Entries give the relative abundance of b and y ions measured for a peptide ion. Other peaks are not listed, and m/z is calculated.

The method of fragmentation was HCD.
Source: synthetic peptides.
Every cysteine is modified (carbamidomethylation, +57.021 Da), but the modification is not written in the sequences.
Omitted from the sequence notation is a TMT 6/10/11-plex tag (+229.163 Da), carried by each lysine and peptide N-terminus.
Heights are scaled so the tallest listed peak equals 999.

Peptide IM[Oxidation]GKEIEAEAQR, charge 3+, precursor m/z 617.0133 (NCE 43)
175.119 | 999 <y1>
303.178 | 80 <y2>
343.254 | 440 <b1>
374.215 | 689 <y3>
503.257 | 40 <y4>
517.309 | 140 <b5++>
573.852 | 50 <b6++>
574.294 | 480 <y5>
638.373 | 130 <b7++>
651.864 | 60 <y9++>
673.891 | 70 <b8++>
680.375 | 290 <y10++>
703.337 | 190 <y6>
738.413 | 70 <b9++>
945.464 | 130 <y8>

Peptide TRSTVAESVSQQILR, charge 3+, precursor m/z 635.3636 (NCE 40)
175.119 | 889 <y1>
244.163 | 120 <b2++>
287.679 | 40 <b3++>
288.203 | 160 <y2>
331.218 | 50 <b1>
338.203 | 160 <b4++>
387.737 | 100 <b5++>
401.287 | 130 <y3>
423.256 | 220 <b6++>
465.772 | 60 <y8++>
487.319 | 30 <b2>
487.777 | 629 <b7++>
529.346 | 260 <y4>
531.293 | 649 <b8++>
565.812 | 30 <y10++>
580.827 | 300 <b9++>
615.346 | 250 <y11++>
624.343 | 310 <b10++>
657.404 | 210 <y5>
675.399 | 110 <b4>
688.373 | 260 <b11++>
744.436 | 999 <y6>
752.402 | 190 <b12++>
774.467 | 90 <b5>
787.436 | 40 <y14++>
843.505 | 260 <y7>
845.504 | 120 <b6>
930.537 | 529 <y8>
974.547 | 160 <b7>
1059.579 | 260 <y9>
1061.579 | 180 <b8>
1130.616 | 280 <y10>
1160.647 | 40 <b9>
1229.685 | 120 <y11>
1247.679 | 60 <b10>
1330.733 | 60 <y12>
1375.738 | 50 <b11>
1417.765 | 70 <y13>

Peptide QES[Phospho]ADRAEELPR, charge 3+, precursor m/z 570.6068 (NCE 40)
175.119 | 669 <y1>
272.172 | 460 <y2>
358.229 | 250 <b1>
385.256 | 529 <y3>
435.743 | 999 <y7++>
487.271 | 190 <b2>
493.257 | 40 <y8++>
514.298 | 440 <y4>
528.775 | 170 <y9++>
643.341 | 320 <y5>
714.378 | 460 <y6>

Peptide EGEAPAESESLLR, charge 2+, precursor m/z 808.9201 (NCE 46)
175.119 | 869 <y1>
288.203 | 120 <y2>
359.213 | 370 <b1>
401.287 | 70 <y3>
416.234 | 260 <b2>
488.319 | 280 <y4>
545.277 | 999 <b3>
616.314 | 969 <b4>
704.394 | 170 <y6>
713.367 | 110 <b5>
784.404 | 270 <b6>
833.436 | 20 <y7>
904.473 | 30 <y8>
913.446 | 140 <b7>
1000.478 | 50 <b8>
1001.526 | 100 <y9>
1072.563 | 80 <y10>
1129.521 | 30 <b9>
1216.553 | 20 <b10>
1258.627 | 40 <y12>

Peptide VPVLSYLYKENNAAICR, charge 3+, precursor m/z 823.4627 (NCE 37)
175.119 | 100 <y1>
329.239 | 999 <b1>
335.150 | 50 <y2>
426.291 | 30 <b2>
448.234 | 30 <y3>
519.271 | 30 <y4>
525.360 | 80 <b3>
590.308 | 20 <y5>
638.444 | 60 <b4>
652.851 | 60 <y9++>
704.351 | 40 <y6>
725.476 | 50 <b5>
734.382 | 70 <y10++>
761.476 | 30 <b9++>
790.924 | 140 <y11++>
818.394 | 100 <y7>
872.456 | 50 <y12++>
888.539 | 40 <b6>
915.972 | 70 <y13++>
947.436 | 80 <y8>
972.514 | 80 <y14++>
975.559 | 40 <b13++>
1001.623 | 20 <b7>
1011.077 | 50 <b14++>
1022.048 | 40 <y15++>
1067.619 | 20 <b15++>
1070.575 | 549 <y16++>
1304.694 | 30 <y9>
1467.758 | 30 <y10>

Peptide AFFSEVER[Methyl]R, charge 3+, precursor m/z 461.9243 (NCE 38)
173.121 | 759 <y2++>
175.119 | 679 <y1>
237.643 | 40 <y3++>
287.177 | 529 <y4++>
301.207 | 519 <b1>
345.236 | 120 <y2>
351.698 | 50 <y5++>
395.214 | 80 <y6++>
448.276 | 999 <b2>
468.749 | 110 <y7++>
474.278 | 70 <y3>
542.283 | 250 <y8++>
573.347 | 60 <y4>
595.344 | 420 <b3>
605.327 | 120 <b8++>
682.376 | 250 <b4>
702.389 | 30 <y5>
789.421 | 40 <y6>
811.419 | 270 <b5>
910.487 | 60 <b6>
936.490 | 20 <y7>
1039.530 | 60 <b7>

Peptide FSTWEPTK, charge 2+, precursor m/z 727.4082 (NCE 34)
376.276 | 190 <y1>
377.239 | 240 <b1>
464.271 | 170 <b2>
477.323 | 50 <y2>
565.318 | 220 <b3>
574.376 | 999 <y3>
703.419 | 210 <y4>
751.398 | 150 <b4>
880.440 | 509 <b5>
889.498 | 130 <y5>
977.493 | 10 <b6>
990.546 | 80 <y6>
1077.578 | 160 <y7>

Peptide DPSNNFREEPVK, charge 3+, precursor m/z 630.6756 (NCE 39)
286.702 | 30 <y3++>
345.197 | 999 <b1>
376.276 | 480 <y1>
442.250 | 60 <b2>
475.344 | 140 <y2>
529.282 | 130 <b3>
530.772 | 50 <b7++>
567.329 | 40 <y7++>
572.397 | 450 <y3>
595.294 | 20 <b8++>
624.351 | 10 <y8++>
643.325 | 220 <b4>
659.815 | 40 <b9++>
701.440 | 60 <y4>
708.341 | 10 <b10++>
724.888 | 20 <y10++>
757.368 | 220 <b5>
773.415 | 220 <y11++>
830.482 | 70 <y5>
904.436 | 60 <b6>
1189.580 | 70 <b8>

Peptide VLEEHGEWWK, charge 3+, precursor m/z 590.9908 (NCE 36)
329.239 | 120 <b1>
376.276 | 639 <y1>
419.237 | 679 <b5++>
442.323 | 120 <b2>
447.748 | 609 <b6++>
512.269 | 769 <b7++>
536.282 | 100 <y6++>
562.355 | 859 <y2>
571.365 | 440 <b3>
600.804 | 10 <y7++>
605.309 | 100 <b8++>
665.325 | 10 <y8++>
698.348 | 20 <b9++>
700.408 | 999 <b4>
721.867 | 20 <y9++>
748.434 | 480 <y3>
837.467 | 70 <b5>
877.477 | 160 <y4>
894.488 | 50 <b6>
934.498 | 430 <y5>
1023.531 | 60 <b7>
1071.557 | 10 <y6>

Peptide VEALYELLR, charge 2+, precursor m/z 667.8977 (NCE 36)
175.119 | 739 <y1>
288.203 | 50 <y2>
329.239 | 280 <b1>
401.287 | 340 <y3>
458.281 | 310 <b2>
529.318 | 260 <b3>
530.330 | 60 <y4>
642.402 | 629 <b4>
693.393 | 110 <y5>
805.466 | 410 <b5>
806.477 | 140 <y6>
877.514 | 330 <y7>
934.508 | 999 <b6>
1006.557 | 529 <y8>
1047.592 | 410 <b7>
1160.676 | 180 <b8>